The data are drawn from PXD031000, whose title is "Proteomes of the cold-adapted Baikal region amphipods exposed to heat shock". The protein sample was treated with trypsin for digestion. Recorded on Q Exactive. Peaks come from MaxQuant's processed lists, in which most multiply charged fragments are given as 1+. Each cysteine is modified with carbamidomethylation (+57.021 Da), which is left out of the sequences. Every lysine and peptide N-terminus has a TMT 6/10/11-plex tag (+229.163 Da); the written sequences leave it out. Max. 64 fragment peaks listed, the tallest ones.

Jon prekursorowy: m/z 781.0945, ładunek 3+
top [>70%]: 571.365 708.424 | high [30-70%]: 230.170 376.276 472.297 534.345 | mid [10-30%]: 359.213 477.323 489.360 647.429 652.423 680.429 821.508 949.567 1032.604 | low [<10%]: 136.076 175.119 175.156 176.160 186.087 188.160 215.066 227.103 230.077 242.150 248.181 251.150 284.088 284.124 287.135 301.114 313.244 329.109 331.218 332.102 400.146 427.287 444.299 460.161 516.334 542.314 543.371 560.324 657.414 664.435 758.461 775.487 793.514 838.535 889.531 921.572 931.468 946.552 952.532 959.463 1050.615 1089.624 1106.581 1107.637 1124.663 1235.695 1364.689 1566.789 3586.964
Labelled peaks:
m/z 376.28: y1 +K
m/z 477.32: y2 +T
m/z 534.35: y3 +G
m/z 647.43: y4 +I
m/z 775.49: y5 +Q
m/z 889.53: y6 +N
m/z 946.55: y7 +G
m/z 1106.58: y8 +C
m/z 359.21: b1 +E
m/z 472.30: b2 +I
m/z 571.37: b3 +V
m/z 708.42: b4 +H
m/z 821.51: b5 +I
m/z 949.57: b6 +Q
m/z 1050.62: b7 +T
m/z 1107.64: b8 +G
m/z 1235.70: b9 +Q
m/z 1566.79: b12 +CGN
m/z 516.33: y3-H2O
m/z 758.46: y5-NH3
m/z 1032.60: b7-H2O
m/z 1089.62: b8-H2O
m/z 331.22: a1
m/z 444.30: a2
m/z 543.37: a3
m/z 680.43: a4
m/z 793.51: a5
m/z 921.57: a6
m/z 186.09: internal-GQ
m/z 242.15: internal-IQ
m/z 251.15: internal-HI
m/z 287.14: internal-QTG
m/z 332.10: internal-CGN
m/z 460.16: internal-QCGN
m/z 230.17: intact tag
Suggested sequence: EIVHIQTGQCGNQIGTK (possible); or EIVHLQTGQCGNQIGTK (possible)
Leucine and isoleucine cannot be told apart here.
Precursor neutral mass: 2340.262 Da